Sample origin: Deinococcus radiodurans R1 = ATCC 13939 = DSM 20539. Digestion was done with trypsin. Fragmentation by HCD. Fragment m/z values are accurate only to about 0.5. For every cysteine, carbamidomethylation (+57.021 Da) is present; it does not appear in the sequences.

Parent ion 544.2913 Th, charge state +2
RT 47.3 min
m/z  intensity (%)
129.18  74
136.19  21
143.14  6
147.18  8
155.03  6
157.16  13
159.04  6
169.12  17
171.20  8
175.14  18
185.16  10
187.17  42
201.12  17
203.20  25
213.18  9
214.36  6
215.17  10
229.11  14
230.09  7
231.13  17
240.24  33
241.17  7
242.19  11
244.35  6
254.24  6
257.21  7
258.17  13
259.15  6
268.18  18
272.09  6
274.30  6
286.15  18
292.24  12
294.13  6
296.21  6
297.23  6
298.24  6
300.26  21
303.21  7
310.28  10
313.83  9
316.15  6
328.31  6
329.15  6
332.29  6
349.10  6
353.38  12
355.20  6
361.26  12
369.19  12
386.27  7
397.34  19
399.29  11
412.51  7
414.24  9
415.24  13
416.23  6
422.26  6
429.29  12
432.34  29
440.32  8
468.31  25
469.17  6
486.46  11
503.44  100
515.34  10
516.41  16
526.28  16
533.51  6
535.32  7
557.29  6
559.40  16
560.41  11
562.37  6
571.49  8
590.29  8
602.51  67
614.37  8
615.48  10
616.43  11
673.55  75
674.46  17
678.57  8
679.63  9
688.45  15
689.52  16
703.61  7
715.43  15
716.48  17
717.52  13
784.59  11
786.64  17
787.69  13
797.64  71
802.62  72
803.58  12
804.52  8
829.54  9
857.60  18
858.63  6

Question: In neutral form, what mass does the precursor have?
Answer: 1086.568 Da [(m/z − 1.00728) × 2].

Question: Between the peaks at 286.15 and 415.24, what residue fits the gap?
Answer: The interval measures 129.09 and matches glutamate (E), residue mass 129.04.

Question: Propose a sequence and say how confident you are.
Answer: EGVEAVAASVR
Match confidence: 0.99

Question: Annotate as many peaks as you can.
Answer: 503.44 y5 | 673.55 y7 | 802.62 y8 | 602.51 y6 | 187.17 b2 | 432.34 y4 | 468.31 b5-18 | 397.34 b4-18 | 268.18 b3-18 | 286.15 b3 | 175.14 y1 | 169.12 b2-18 | 674.46 y7 13C | 415.24 b4 | 258.17 a3 | 361.26 y3 | 803.58 y8 13C | 486.46 b5 or y5-17 | 257.21 y2-17 | 274.30 y2 | 469.17 b5-18 13C

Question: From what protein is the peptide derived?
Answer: Lactate utilization protein C (lutC, Q9RT57), residues 165 to 175.

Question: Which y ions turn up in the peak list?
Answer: y1, y2, y3, y4, y5, y6, y7 and y8.